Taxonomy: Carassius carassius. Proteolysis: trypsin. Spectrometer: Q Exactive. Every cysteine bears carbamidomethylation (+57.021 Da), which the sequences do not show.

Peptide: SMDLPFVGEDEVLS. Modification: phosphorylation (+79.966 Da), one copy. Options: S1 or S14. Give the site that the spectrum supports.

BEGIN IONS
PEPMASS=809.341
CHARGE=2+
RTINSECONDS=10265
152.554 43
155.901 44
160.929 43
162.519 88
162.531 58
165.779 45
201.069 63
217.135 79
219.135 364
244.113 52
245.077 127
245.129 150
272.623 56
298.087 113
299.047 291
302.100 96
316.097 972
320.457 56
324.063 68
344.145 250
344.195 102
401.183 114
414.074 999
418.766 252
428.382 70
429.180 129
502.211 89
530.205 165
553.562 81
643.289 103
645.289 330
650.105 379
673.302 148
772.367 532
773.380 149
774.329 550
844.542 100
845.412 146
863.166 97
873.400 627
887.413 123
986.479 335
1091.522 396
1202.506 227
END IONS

The modification must be on S1, not on S14, to fit y2 at 219.135, b3 at 414.074 and y10 at 1091.522. S[+79.9663]MDLPFVGEDEVLS, modified at S1.

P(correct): 99%
Annotation:
y2 219.135
y10 1091.522
b2 299.047
b3 414.074
b2-98 201.069
b3-98 316.097
b4-98 429.180
b6-98 673.302
b7-98 772.367
b11-98 1202.506
PF-28 internal 217.135
ED internal 245.077
PF internal 245.129
GED internal 302.100
DEV internal 344.145
PFV internal 344.195
PFVGED internal 645.289